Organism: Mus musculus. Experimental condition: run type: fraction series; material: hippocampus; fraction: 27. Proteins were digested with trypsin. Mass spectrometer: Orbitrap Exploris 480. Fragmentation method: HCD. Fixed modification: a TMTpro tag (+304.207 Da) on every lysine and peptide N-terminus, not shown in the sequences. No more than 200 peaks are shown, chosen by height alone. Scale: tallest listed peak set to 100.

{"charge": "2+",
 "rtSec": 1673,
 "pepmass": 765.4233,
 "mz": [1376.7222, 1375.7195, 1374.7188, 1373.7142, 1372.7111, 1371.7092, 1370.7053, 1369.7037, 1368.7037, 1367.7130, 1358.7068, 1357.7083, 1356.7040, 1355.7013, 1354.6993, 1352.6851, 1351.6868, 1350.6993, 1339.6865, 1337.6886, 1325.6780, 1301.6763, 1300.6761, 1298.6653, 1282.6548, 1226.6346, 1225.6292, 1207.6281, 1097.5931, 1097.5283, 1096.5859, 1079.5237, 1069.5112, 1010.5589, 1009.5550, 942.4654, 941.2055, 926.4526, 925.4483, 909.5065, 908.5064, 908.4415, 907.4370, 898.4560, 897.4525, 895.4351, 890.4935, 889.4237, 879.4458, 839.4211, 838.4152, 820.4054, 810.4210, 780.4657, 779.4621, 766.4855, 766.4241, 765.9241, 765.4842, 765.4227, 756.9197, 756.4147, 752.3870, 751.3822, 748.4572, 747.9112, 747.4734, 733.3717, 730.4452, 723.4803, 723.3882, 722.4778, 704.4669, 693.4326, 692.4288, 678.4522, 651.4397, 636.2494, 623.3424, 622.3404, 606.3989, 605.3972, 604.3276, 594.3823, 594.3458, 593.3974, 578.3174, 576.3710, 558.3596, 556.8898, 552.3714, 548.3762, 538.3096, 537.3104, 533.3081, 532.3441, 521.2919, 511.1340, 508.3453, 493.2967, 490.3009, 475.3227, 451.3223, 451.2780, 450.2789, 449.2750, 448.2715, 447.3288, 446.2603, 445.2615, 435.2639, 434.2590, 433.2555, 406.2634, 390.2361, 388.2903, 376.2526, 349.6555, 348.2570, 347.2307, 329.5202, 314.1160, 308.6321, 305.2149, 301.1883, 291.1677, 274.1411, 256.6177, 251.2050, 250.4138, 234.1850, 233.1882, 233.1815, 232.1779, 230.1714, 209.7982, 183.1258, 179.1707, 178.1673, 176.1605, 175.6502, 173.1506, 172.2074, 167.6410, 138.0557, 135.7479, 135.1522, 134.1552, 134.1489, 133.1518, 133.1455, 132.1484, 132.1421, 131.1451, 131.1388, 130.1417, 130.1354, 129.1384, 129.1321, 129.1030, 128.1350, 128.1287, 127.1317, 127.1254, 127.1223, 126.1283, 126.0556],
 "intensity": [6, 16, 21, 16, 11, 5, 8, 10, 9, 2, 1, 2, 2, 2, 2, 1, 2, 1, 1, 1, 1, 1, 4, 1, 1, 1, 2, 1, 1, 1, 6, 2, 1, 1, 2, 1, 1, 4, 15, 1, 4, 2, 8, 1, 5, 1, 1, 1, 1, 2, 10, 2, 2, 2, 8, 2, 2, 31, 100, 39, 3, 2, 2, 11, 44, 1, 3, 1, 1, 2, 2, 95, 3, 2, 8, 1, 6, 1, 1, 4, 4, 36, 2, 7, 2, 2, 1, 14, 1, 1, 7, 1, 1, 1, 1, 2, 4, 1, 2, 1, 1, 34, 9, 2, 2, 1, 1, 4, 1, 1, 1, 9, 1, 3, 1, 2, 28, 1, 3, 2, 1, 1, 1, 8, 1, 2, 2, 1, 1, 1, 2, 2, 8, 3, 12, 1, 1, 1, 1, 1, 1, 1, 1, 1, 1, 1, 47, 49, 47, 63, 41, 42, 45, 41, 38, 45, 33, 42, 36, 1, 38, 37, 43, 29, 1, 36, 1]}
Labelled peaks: y1 +K 451.3223, y2 +G 508.3453, y3 +P 605.3972, y4 +S 692.4288, y5 +S 779.4621, y5 2+ 390.2361, y6 +E 908.5064, y7 +T 1009.5550, y8 +S 1096.5859, b1 +E 434.2590, b2 +S 521.2919, b3 +T 622.3404, b4 +E 751.3822, b5 +S 838.4152, b6 +S 925.4483, b8 +PG 1079.5237, y6-H2O 890.4935, b3-H2O 604.3276, b4-H2O 733.3717, b5-H2O 820.4054, b6-H2O 907.4370, a1 406.2634, a2 493.2967, a3 594.3458, a4 723.3882, a5 810.4210, a6 897.4525, parent-H2O 2+ 756.4147, parent 2+ 765.4227, cleaved tag 305.2149, reporter 126.1283, reporter 127.1223, reporter 127.1254, reporter 127.1317, reporter 128.1287, reporter 128.1350, reporter 129.1321, reporter 129.1384, reporter 130.1354, reporter 130.1417, reporter 131.1388, reporter 131.1451, reporter 132.1421, reporter 132.1484, reporter 133.1455, reporter 133.1518, reporter 134.1489, reporter 134.1552, reporter 135.1522, b1 M+1 435.2639, y3 M+1 606.3989, b3 M+1 623.3424, y4 M+1 693.4326, b4 M+1 752.3870, parent-H2O 2+ M+1 756.9197, parent 2+ M+1 765.9241, parent 2+ M+2 766.4241, y5 M+1 780.4657, b5 M+1 839.4211, a6 M+1 898.4560, b6-H2O M+1 908.4415, y6 M+1 909.5065, b6 M+1 926.4526, y7 M+1 1010.5589, y8 M+1 1097.5931
Putative peptide: ESTESSPGK [99%]
Modifications: only the fixed ones; Formula: C52[13C]14H110N12[15N]4O24; Explained intensity: 65%; Protein: ADP-sugar pyrophosphatase (Nudt5, Q9JKX6); Residues: 5-13; Organism: Mus musculus; Precursor neutral mass: 1528.832 Da